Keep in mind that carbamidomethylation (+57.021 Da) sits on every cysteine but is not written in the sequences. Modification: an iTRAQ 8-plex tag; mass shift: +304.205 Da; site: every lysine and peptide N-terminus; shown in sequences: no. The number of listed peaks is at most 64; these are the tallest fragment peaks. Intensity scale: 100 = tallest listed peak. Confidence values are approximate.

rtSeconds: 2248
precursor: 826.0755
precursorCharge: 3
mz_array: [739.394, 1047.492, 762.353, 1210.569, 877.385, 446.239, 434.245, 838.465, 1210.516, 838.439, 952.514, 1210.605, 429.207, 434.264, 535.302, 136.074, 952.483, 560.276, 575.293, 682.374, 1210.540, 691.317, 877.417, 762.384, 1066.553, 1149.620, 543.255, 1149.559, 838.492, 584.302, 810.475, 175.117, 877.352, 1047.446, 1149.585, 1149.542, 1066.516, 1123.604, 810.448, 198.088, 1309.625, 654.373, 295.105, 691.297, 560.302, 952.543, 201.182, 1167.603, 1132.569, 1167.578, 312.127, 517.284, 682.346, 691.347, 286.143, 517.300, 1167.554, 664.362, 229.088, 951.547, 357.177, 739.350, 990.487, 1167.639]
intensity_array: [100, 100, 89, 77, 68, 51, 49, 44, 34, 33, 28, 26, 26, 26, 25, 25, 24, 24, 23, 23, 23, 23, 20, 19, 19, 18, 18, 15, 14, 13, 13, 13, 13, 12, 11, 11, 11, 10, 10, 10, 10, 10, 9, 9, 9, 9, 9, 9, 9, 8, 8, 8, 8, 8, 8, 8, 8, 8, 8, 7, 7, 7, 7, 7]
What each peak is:
- imm(Y), 136.074
- y1, 175.117
- int GID, 286.143
- int GIDA, 357.177
- y4-NH3, 429.207
- y4, 446.239
- b2-H2O, 517.300
- b2, 535.302
- y5-NH3, 543.255
- y5, 560.276
- a3, 654.373
- b3-H2O, 664.362
- b3, 682.374
- y6, 691.317
- b4, 739.394
- y7, 762.353
- b5, 838.465
- y8, 877.385
- b6, 952.514
- y9, 990.487
- y10, 1047.492
- b7, 1066.553
- b8-H2O, 1149.585
- b8, 1167.603
- y11, 1210.540
- y12, 1309.625
Proposed sequence: ETFGVNNTVYGIDAMNPSSR [0.99]
Modified residues: only the fixed ones; Chemical formula: C99[13C]7H166N29[15N]O36S; Calculated mass: 2475.2007 Da; Intensity explained: 56%; Bonds covered: 16 of 19; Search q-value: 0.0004

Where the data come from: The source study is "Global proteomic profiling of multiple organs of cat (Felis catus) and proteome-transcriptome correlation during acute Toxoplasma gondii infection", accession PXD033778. The biological source of the sample is Felis catus. Conditions of this sample: time: 7 days post-infection. The protease here was trypsin. What were the spectra measured on? TripleTOF 5600.